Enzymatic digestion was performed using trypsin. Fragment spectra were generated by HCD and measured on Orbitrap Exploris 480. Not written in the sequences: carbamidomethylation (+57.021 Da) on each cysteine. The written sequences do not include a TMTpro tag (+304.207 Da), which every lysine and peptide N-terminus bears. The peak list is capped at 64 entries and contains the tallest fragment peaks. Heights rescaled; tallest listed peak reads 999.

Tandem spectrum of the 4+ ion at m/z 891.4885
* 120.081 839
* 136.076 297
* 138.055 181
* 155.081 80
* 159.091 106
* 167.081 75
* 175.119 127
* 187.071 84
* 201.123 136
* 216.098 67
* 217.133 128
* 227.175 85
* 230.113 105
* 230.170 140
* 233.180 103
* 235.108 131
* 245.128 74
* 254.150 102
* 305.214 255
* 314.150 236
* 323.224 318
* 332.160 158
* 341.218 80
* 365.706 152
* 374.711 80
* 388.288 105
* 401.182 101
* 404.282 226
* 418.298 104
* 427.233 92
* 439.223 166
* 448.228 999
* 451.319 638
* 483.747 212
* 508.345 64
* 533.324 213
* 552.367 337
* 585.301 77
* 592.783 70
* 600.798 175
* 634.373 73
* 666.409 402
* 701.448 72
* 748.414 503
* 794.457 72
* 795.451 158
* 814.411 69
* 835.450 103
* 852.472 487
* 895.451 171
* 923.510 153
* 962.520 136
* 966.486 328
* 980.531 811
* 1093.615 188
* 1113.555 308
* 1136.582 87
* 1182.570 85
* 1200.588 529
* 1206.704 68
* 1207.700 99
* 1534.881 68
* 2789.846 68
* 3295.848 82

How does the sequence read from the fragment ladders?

Precursor record: m/z 891.4885 | charge 4+ | neutral mass 3561.925 Da.

Start at 19.018 (water plus a proton) and follow the y series from the C-terminus:
y1 451.319: +432.301 = K(+304.21)
y2 552.367: +101.048 = T
y3 666.409: +114.042 = N
y4 795.451: +129.042 = E
y5 852.472: +57.021 = G
y6 923.510: +71.038 = A
y7 980.531: +57.021 = G
y8 1093.615: +113.084 = L/I
y9 1206.704: +113.089 = L/I
y 1534.881: +328.177 = a gap, left open
From the final y ion to the whole peptide (MH+): 2028.05 = a gap, left open

b series (read from the N-terminus; start 1.007, a proton):
b1 404.282: +403.275 = V with the terminal +304.21
b2 533.324: +129.042 = E
b3 634.373: +101.049 = T
b4 748.414: +114.041 = N
b5 895.451: +147.037 = M(+15.99)
b6 966.486: +71.035 = A
b7 1113.555: +147.069 = F
b8 1200.588: +87.033 = S

b 1200.588 plus y 1534.881 differs from the neutral mass plus two protons by 828.47 = a gap, left open

From these steps alone: VETNM[+15.9949]AFS<828.47><328.177>LLGAGENTK. Any L could be I.

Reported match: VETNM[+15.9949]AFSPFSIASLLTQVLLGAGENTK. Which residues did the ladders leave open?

The gap of 828.47 is PFSIASLL, calculated 828.475.
The gap of 328.177 is TQV, calculated 328.175.
The whole peptide comes to 3561.925 Da, against 3561.925 measured.

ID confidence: very strong
What each peak is:
120.081  F immonium
187.071  int. GE
201.123  int. SI
216.098  int. TN
217.133  int. PF-CO
227.175  int. LL
230.113  int. TQ
235.108  int. FS
245.128  int. PF
305.214  intact tag
314.150  int. FSP-H2O
332.160  int. FSP
341.218  int. QVL
404.282  b1+
451.319  y1+
533.324  b2+
552.367  y2+
634.373  b3+
666.409  y3+
748.414  b4+
795.451  y4+
835.450  y5-NH3+
852.472  y5+
895.451  b5+
923.510  y6+
962.520  y7-H2O+
966.486  b6+
980.531  y7+
1093.615  y8+
1113.555  b7+
1136.582  b8-CH4SO+
1182.570  b8-H2O+
1200.588  b8+
1206.704  y9+
1207.700  y9+ isotope
1534.881  y12+